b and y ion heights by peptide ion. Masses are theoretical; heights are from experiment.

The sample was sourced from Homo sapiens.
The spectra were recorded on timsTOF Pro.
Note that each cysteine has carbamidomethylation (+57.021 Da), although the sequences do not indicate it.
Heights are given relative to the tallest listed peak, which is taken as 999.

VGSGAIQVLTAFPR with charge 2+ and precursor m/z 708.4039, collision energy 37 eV
244.129	618	b3+
372.188	278	b5+
485.272	762	b6+
591.325	587	y5+
613.330	278	b7+
803.477	999	y7+
931.536	679	y8+

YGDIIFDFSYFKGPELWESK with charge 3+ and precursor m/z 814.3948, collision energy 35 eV
234.145	310	y2+
336.119	882	b3+
449.203	579	b4+
562.287	339	b5+
610.819	666	y10++
662.351	999	y5+
692.351	286	y11++
809.401	532	y13++
824.383	210	b7+
866.914	555	y14++
888.446	444	y7+
940.449	251	y15++
945.468	228	y8+
971.451	134	b8+
996.991	298	y16++
1039.999	53	b17++
1053.533	911	y17++
1058.483	129	b9+
1073.563	257	y9+
1111.046	520	y18++
1139.557	432	y19++

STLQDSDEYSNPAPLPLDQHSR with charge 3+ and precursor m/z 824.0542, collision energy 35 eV
426.720	999	y7++
527.268	254	y4+
531.788	333	y9++
545.257	274	b5+
615.833	908	y11++
632.289	329	b6+
642.295	202	y5+
716.371	440	y13++
747.316	305	b7+
755.379	266	y6+
852.432	500	y7+
862.424	365	y15++
876.358	190	b8+
919.937	337	y16++
963.453	535	y17++
1020.966	511	y18++
1039.422	174	b9+
1062.569	587	y9+
1084.996	238	y19++
1230.659	79	y11+
1240.496	226	b11+
1408.586	103	b13+

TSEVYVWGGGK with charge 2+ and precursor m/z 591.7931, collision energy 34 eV
318.130	336	b3+
318.177	574	y4+
417.198	552	b4+
504.257	723	y5+
603.325	999	y6+
766.388	470	y7+
865.457	679	y8+
1081.531	403	y10+

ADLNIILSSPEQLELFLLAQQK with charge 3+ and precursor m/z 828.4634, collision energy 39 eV
275.171	219	y2+
300.155	269	b3+
403.230	219	y3+
414.198	878	b4+
474.267	693	y4+
527.282	638	b5+
545.319	245	y9++
587.351	999	y5+
640.366	453	b6+
700.435	638	y6+
753.451	633	b7+
778.938	314	y13++
822.454	322	y14++
840.483	103	b8+
847.504	461	y7+
865.970	214	y15++
922.512	240	y16++
927.515	274	b9+
960.588	409	y8+
979.054	227	y17++
1089.630	227	y9+
1092.617	108	y19++
1153.610	105	b11+
1202.714	24	y10+
1281.668	129	b12+
1330.773	140	y11+
1459.816	132	y12+
1523.795	97	b14+
1556.868	171	y13+

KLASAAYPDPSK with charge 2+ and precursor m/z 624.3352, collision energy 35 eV
331.198	999	y3+
542.330	80	b6+
543.277	637	y5+
705.393	159	b7+
706.341	725	y6+
848.415	796	y8+
917.473	380	b9+
935.447	318	y9+
1006.484	530	y10+
1119.568	469	y11+

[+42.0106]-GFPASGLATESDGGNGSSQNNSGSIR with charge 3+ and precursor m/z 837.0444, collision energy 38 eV
415.198	545	b4+
438.220	858	y8++
525.252	726	y10++
672.335	838	b7+
725.319	928	y15++
743.372	757	b8+
973.463	222	b10+
1004.452	999	y21++
1049.497	424	y10+

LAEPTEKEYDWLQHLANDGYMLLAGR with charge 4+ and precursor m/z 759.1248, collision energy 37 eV
303.178	288	y3+
314.171	945	b3+
416.262	644	y4+
529.346	999	y5+
555.274	463	y10++
641.314	510	b6+
660.386	590	y6+
738.356	711	b12++
769.409	476	b7+
823.449	355	y7+
880.471	389	y8+
927.457	510	b15++
1068.520	691	y18++
1077.510	382	b18++
1106.021	677	b19++
1109.541	335	y10+
1176.542	463	b10+
1187.553	704	b20++
1253.073	322	b21++
1293.662	228	y12+